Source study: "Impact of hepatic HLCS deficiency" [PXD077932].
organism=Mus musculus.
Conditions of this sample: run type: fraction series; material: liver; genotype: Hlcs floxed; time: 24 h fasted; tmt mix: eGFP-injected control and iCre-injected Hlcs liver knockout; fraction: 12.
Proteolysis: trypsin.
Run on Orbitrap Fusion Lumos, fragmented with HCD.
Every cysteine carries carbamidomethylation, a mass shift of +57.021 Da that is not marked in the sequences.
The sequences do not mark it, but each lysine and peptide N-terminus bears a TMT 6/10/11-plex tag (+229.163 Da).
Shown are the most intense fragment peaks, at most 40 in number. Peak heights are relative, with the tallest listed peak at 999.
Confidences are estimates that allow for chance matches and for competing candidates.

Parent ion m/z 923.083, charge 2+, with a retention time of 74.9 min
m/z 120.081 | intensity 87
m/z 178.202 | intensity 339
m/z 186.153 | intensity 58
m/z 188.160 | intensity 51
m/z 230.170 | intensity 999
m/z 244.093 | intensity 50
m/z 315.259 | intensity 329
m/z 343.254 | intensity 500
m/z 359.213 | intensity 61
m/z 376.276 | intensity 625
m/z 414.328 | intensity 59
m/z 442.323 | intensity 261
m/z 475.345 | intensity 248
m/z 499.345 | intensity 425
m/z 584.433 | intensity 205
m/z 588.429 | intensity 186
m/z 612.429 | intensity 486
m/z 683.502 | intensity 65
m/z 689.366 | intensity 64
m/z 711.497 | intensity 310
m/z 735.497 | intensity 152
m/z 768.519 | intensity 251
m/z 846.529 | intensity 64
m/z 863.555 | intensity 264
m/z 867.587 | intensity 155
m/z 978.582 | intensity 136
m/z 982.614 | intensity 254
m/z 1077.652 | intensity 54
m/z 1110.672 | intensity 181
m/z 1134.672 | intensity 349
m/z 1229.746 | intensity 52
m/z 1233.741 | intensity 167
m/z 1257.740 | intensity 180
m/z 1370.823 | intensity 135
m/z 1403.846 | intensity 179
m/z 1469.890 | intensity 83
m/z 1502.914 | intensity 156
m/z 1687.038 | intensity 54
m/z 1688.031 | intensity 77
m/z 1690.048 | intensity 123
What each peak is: imm F at 120.081 | whole tag at 230.170 | internal DQ at 244.093 | a1 at 315.259 | b1 at 343.254 | y1 at 376.276 | a2 at 414.328 | b2 at 442.323 | y2 at 475.345 | b3 at 499.345 | a4 at 584.433 | y3 at 588.429 | b4 at 612.429 | a5 at 683.502 | b5 at 711.497 | y4 at 735.497 | b6 at 768.519 | y5-NH3 at 846.529 | y5 at 863.555 | b7 at 867.587 | y6 at 978.582 | b8 at 982.614 | y7 at 1077.652 | b9 at 1110.672 | y8 at 1134.672 | a10 at 1229.746 | y9 at 1233.741 | b10 at 1257.740 | b11 at 1370.823 | y11 at 1403.846 | b12 at 1469.890 | y12 at 1502.914
Ranked matches: {"IVGLVGVDQFLVK": "confident"}
PTMs: only the fixed ones; Formula: C82[13C]8H151N17[15N]2O21; Calculated mass: 1844.1541 Da; Bond coverage: 12 of 12; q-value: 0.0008; Peptide ends: one end was not made by the enzyme; Order not fixed by the main ion series: none